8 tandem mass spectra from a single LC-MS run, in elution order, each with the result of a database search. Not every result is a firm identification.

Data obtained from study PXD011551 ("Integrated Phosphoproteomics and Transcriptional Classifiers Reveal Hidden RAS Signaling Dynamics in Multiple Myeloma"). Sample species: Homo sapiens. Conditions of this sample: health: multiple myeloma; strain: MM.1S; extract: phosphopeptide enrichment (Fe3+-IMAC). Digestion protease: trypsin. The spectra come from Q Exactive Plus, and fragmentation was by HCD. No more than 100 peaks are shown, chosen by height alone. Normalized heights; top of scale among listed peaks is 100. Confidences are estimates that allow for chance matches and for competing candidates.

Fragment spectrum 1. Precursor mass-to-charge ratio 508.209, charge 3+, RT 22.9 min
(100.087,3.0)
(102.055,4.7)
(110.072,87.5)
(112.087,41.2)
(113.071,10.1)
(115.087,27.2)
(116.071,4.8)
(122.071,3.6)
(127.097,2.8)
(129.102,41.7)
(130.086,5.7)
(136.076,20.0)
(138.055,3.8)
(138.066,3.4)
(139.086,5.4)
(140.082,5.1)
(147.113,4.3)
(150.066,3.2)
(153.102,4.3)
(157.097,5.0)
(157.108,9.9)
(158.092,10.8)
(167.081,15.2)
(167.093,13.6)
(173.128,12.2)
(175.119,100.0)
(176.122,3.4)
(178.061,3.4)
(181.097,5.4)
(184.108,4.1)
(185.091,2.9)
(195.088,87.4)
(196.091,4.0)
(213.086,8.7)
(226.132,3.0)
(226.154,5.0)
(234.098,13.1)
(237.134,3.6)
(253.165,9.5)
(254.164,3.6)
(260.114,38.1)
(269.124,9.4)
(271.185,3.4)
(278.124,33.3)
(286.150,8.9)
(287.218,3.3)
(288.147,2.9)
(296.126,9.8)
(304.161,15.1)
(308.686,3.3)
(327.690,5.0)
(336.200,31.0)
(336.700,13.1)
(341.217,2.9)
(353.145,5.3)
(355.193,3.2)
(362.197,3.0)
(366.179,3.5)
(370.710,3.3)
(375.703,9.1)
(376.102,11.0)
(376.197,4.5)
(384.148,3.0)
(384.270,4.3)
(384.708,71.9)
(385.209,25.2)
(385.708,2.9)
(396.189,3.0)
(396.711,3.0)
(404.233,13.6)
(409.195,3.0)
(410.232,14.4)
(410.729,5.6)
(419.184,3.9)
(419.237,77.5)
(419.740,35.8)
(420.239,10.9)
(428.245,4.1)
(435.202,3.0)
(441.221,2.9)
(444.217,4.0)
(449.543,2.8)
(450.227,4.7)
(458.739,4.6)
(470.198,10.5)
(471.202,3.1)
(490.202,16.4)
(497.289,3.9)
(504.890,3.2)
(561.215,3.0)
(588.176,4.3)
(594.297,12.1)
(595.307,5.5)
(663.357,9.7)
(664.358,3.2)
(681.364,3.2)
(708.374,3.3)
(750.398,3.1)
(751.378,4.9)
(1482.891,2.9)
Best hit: HGT[+79.9663]PDPS[+79.9663]PRKDR, fairly high
Elemental formula: C56H93N21O25P2
Backbone bonds with an ion: 5 of 11
Matched peaks: 110.072 [Imm-H], 112.087 [Imm-R-17], 157.108 [y1-18], 158.092 [y1-17], 167.093 [a2], 175.119 [y1], 176.122 [y1 13C], 185.091 [int PD-28], 195.088 [b2], 196.091 [b2 13C], 213.086 [int PD], 278.124 [b3-98], 327.690 [y5-17(2+)], 336.200 [y5(2+)], 336.700 [y5(2+) 13C], 370.710 [y6-98(2+)], 376.102 [b3], 419.237 [y7-98(2+)], 419.740 [y7-98(2+) 13C], 420.239 [y7-98(2+) 13C2], 490.202 [b5-98], 588.176 [b5]

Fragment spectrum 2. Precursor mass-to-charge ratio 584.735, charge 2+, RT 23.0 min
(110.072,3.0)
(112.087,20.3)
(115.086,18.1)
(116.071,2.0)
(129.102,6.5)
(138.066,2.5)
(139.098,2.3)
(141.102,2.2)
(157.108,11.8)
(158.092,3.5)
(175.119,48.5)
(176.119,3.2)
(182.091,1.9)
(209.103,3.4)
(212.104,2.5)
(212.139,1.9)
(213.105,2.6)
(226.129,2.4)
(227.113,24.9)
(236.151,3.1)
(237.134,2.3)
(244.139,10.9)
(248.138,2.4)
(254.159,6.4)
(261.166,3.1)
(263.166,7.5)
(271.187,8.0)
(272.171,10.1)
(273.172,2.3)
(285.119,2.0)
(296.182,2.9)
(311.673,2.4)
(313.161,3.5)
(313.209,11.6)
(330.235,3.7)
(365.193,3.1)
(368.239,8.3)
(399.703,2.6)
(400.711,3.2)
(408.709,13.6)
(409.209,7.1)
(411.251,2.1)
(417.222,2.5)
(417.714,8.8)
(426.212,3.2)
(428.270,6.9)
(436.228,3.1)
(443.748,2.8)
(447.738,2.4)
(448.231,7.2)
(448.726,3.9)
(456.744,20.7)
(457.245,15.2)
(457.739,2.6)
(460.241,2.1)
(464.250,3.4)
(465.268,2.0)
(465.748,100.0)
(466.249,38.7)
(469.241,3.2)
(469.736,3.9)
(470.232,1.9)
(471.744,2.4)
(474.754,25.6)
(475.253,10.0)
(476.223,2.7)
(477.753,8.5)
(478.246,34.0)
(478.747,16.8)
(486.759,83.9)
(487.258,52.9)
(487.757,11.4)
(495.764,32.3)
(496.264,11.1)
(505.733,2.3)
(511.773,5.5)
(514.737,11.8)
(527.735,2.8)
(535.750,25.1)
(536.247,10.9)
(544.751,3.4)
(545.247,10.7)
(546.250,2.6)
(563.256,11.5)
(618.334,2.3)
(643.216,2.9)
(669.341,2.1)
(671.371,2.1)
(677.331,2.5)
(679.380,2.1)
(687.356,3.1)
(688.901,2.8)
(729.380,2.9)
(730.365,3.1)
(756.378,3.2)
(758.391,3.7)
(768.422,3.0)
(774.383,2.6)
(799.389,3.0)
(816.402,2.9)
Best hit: not identified

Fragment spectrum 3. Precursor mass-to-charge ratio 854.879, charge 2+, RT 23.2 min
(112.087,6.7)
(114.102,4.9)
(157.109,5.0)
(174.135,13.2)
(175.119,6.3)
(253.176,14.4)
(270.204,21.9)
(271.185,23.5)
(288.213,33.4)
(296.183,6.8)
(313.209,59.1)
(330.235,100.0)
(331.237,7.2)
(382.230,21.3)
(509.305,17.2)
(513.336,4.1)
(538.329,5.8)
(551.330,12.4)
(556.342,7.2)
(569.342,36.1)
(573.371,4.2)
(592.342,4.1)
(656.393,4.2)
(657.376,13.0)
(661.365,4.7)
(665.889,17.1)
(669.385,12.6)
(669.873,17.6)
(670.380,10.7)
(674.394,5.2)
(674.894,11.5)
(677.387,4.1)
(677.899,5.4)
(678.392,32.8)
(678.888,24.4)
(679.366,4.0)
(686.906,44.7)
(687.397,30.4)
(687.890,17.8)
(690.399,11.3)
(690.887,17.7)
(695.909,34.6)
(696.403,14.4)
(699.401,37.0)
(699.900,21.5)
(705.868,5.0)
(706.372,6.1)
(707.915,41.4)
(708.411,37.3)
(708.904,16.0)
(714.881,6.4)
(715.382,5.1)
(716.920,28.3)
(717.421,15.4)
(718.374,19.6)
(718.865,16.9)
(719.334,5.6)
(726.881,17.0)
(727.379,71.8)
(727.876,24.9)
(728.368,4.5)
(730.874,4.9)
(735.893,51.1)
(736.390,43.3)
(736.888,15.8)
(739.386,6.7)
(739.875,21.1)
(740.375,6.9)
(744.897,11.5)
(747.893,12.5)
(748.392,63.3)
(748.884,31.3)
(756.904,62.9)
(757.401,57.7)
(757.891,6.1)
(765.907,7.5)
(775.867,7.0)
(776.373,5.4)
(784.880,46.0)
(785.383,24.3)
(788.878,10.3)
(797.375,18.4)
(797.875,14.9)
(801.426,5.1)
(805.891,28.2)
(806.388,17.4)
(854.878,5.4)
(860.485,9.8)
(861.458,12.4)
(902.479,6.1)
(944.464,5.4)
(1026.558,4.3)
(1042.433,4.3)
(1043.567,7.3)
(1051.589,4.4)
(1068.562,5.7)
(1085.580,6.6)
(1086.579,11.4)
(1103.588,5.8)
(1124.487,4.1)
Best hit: no confident match

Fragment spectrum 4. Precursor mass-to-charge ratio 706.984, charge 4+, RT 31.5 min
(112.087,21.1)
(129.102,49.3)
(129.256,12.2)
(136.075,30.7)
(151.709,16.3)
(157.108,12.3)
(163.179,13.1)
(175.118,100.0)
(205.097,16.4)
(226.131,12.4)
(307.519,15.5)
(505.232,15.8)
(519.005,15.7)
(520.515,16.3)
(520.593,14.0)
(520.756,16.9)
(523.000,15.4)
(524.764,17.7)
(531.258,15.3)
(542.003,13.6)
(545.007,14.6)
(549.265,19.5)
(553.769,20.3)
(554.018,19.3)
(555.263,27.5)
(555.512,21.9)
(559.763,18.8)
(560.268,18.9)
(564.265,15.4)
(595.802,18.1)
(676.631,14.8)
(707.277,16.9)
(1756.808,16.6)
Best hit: not identified

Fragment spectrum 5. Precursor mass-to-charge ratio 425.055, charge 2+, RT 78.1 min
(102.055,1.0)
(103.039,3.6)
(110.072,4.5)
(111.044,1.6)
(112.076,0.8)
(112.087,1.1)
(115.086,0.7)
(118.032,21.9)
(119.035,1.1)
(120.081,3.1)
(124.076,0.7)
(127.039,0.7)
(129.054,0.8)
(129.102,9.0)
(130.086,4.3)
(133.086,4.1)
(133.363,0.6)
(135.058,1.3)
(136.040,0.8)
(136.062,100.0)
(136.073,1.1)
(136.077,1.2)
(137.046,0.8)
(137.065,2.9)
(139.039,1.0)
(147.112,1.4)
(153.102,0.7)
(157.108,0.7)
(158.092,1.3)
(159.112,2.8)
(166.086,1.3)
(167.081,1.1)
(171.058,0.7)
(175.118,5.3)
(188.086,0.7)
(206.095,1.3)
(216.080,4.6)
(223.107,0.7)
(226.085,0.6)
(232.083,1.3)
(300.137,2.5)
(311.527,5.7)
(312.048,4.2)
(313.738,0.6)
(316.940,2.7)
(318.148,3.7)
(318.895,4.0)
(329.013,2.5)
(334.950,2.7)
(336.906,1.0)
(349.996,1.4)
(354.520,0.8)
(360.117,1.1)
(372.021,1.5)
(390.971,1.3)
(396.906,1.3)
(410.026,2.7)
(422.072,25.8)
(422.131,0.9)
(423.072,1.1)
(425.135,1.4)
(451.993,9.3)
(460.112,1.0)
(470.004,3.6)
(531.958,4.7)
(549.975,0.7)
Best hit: not identified

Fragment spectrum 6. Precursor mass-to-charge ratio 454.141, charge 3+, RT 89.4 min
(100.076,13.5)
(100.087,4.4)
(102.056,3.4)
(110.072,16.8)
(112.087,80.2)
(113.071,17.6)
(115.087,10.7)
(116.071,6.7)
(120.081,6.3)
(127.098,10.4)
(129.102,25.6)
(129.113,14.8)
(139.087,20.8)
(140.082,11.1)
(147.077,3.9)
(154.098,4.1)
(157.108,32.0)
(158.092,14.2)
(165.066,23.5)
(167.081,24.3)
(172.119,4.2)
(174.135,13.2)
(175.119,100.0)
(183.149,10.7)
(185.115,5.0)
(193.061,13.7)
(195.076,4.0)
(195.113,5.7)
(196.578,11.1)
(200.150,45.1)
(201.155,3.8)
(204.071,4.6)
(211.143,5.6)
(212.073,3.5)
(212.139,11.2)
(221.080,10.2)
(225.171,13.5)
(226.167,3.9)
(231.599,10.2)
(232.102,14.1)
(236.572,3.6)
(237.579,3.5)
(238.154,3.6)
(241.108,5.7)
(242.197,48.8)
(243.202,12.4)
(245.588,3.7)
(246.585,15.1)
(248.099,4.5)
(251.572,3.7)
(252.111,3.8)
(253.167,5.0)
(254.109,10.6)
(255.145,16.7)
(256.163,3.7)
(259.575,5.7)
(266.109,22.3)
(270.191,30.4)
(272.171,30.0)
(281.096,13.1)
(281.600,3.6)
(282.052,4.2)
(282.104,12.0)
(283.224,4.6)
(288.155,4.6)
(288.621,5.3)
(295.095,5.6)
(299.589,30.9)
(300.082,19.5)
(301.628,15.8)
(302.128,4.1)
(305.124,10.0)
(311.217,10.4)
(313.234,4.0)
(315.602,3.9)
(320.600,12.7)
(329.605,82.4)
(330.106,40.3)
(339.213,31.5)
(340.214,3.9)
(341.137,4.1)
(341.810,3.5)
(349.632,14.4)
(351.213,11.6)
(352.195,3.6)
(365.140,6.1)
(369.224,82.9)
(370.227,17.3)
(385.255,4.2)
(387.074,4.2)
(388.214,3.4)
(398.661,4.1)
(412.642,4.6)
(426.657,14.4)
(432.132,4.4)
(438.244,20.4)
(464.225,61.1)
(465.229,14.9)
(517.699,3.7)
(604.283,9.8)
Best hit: no confident match

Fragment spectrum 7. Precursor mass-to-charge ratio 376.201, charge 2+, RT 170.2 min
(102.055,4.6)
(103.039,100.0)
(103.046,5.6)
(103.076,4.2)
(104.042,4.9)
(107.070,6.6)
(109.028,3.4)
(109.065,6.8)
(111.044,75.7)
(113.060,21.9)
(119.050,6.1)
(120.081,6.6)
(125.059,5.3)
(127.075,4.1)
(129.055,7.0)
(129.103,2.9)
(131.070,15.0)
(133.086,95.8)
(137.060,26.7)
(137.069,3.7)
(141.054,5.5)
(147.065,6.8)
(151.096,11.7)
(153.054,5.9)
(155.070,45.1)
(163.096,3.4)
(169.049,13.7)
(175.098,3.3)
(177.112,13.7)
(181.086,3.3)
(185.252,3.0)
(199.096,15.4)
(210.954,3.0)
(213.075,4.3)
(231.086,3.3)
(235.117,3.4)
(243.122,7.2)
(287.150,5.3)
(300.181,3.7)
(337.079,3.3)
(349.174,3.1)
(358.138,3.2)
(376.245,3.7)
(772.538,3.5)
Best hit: unknown

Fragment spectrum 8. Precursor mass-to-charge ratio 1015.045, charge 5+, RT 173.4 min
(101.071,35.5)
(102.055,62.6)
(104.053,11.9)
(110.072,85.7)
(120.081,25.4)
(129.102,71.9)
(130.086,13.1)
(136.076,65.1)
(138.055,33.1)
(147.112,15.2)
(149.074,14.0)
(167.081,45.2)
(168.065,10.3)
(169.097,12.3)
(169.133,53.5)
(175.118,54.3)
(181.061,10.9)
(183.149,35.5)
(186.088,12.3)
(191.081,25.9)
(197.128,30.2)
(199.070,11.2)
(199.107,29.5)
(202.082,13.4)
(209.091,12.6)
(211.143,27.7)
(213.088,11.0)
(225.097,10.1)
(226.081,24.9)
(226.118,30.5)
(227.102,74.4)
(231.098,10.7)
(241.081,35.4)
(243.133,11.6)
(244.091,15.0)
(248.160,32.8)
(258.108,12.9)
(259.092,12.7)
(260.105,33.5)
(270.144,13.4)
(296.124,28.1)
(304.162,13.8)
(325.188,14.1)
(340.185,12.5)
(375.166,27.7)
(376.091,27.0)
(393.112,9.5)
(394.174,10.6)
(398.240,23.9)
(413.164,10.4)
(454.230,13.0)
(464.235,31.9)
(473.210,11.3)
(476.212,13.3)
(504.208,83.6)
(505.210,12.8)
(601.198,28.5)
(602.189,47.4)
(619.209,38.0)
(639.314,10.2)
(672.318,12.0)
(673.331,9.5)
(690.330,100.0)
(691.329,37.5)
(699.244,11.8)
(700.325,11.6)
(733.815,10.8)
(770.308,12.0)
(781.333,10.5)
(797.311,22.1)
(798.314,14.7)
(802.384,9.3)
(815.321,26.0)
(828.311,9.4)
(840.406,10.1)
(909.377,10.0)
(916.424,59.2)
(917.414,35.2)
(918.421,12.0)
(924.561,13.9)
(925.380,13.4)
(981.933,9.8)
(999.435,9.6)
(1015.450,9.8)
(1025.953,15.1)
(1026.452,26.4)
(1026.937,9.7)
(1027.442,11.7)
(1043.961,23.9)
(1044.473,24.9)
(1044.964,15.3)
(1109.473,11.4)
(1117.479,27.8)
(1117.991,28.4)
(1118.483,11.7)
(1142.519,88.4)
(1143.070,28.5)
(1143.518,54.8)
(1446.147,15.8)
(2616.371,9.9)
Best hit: unassigned